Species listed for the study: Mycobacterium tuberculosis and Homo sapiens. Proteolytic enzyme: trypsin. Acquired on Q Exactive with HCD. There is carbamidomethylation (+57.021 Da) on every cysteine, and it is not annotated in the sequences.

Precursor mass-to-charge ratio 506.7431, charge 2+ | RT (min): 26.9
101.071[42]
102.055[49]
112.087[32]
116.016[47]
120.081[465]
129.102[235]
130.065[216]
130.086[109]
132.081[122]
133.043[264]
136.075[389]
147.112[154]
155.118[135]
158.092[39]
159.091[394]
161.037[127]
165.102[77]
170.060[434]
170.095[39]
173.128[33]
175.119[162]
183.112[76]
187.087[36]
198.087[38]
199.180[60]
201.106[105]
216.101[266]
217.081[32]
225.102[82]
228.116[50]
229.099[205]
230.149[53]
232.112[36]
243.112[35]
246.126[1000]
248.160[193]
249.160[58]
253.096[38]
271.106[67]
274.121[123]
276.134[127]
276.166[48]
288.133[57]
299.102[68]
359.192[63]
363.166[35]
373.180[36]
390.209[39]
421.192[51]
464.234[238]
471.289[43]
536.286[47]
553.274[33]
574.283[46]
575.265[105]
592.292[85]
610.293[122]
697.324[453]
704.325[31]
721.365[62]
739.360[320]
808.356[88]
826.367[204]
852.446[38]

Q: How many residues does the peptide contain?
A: It contains 8 residues.

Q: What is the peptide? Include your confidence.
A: CLFQSETK [99%]

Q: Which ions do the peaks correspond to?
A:
101.071,Imm-Q
102.055,Imm-E
120.081,Imm-F
129.102,y1-H2O
130.086,y1-NH3
133.043,a1
147.112,y1
217.081,internal-SE
230.149,y2-H2O
246.126,a2
248.160,y2
274.121,b2
276.134,internal-FQ
288.133,y5-NH3^2
359.192,y3-H2O
363.166,internal-FQS
421.192,b3
464.234,y4
574.283,y5-H2O
575.265,y5-NH3
592.292,y5
739.360,y6
852.446,y7